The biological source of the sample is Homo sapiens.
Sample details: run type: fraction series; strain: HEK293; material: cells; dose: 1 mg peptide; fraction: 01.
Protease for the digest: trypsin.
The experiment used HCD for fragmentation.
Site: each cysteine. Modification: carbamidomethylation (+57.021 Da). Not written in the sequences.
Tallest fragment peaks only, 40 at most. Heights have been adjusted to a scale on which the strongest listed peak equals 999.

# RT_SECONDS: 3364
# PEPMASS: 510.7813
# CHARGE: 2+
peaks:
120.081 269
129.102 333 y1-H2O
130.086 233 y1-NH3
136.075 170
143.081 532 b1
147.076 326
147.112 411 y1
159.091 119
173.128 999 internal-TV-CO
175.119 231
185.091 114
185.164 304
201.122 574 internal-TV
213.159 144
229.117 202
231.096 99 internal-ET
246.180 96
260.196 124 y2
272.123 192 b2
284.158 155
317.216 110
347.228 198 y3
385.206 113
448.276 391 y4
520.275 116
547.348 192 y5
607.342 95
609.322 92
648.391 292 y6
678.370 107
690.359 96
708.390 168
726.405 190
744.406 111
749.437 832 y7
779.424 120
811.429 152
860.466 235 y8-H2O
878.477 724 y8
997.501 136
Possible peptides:
1. [+43.0058]-VETTVTSLK (prob. 0.99)
PTMs: carbamylation on the N-terminus
Theoretical neutral mass: 1019.5499 Da
Explained intensity: 63%
Backbone bonds with an ion: 8 of 8
Protein's organism: Homo sapiens
Measured neutral mass: 1019.548 Da